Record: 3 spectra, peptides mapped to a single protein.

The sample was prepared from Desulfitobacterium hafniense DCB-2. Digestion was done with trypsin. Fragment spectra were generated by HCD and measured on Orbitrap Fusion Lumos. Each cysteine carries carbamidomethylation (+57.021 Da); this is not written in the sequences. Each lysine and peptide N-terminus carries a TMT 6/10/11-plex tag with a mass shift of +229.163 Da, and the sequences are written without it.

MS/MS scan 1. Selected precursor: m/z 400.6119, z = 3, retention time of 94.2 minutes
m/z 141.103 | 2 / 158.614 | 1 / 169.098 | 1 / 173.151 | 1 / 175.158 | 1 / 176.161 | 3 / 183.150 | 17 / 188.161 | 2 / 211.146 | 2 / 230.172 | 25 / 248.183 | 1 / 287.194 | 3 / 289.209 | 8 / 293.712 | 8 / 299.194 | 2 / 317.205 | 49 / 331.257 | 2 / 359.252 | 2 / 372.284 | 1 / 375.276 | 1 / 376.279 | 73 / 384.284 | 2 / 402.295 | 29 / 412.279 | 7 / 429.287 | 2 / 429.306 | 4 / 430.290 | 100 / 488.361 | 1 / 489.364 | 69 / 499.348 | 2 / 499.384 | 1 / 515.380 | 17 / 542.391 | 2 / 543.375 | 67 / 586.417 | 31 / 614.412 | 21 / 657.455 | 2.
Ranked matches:
- SLLAPLK (0.98)
Peaks accounted for: int AP-CO = 141.10 | int AP = 169.10 | int PL-CO = 183.15 | int PL = 211.15 | cleaved tag = 230.17 | a(1) = 289.21 | y(3)++ = 293.71 | b(1) = 317.21 | y(1)-NH3 = 359.25 | y(1) = 376.28 | a(2) = 402.30 | b(2)-H2O = 412.28 | b(2) = 430.29 | y(2) = 489.36 | a(3) = 515.38 | b(3) = 543.38 | y(3) = 586.42 | b(4) = 614.41 | y(4) = 657.46

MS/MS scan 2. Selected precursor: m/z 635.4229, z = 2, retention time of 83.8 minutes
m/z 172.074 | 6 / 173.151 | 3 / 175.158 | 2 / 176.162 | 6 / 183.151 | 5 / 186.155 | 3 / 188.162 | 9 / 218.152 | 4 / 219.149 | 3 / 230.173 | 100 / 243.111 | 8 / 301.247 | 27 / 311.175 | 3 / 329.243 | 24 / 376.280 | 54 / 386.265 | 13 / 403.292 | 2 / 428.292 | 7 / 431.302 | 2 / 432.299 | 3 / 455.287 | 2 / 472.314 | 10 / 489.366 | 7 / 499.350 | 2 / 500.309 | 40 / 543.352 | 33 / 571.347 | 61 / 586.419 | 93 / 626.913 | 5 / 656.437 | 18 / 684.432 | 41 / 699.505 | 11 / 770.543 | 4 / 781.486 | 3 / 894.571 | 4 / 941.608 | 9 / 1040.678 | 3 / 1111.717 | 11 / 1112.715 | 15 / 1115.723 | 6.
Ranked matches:
- VGNALPIK (0.99)
Peaks accounted for: int GN = 172.07 | cleaved tag = 230.17 | int GNA = 243.11 | a(1) = 301.25 | b(1) = 329.24 | y(1) = 376.28 | b(2) = 386.27 | a(3) = 472.31 | y(2) = 489.37 | b(3) = 500.31 | a(4) = 543.35 | b(4) = 571.35 | y(3) = 586.42 | prec-NH3++ = 626.91 | a(5) = 656.44 | b(5) = 684.43 | y(4) = 699.51 | y(5) = 770.54 | b(6) = 781.49 | b(7) = 894.57 | y(7) = 941.61

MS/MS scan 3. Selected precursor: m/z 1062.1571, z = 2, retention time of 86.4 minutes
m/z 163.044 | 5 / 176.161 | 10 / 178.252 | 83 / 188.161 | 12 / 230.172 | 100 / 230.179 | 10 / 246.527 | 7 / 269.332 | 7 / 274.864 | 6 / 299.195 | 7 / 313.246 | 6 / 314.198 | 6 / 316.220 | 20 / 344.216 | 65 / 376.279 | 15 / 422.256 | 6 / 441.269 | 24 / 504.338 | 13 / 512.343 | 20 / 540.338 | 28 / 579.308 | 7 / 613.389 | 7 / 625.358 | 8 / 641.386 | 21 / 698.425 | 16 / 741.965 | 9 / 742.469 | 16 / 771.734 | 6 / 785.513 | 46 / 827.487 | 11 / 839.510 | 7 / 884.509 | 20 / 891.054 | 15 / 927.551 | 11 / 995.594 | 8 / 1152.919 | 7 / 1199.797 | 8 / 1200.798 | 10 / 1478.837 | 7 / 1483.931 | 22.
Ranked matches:
- NPVTPWGKPALGAK (0.99)
Peaks accounted for: cleaved tag = 230.17 | a(1) = 316.22 | b(1) = 344.22 | y(1) = 376.28 | b(2) = 441.27 | y(3) = 504.34 | a(3) = 512.34 | b(3) = 540.34 | a(4) = 613.39 | b(4) = 641.39 | int PWGK = 698.43 | y(10)++ = 741.97 | y(10)++ isotope = 742.47 | y(6) = 785.51 | y(8) = 1199.80 | y(8) isotope = 1200.80

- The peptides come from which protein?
  Large ribosomal subunit protein uL2 (rplB, B8G1W9).

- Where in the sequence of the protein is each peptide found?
  SLLAPLK (32-38), VGNALPIK (126-133), NPVTPWGKPALGAK (244-257).

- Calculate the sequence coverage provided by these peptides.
  The peptides include 29 of the 276 residues of the protein (11%).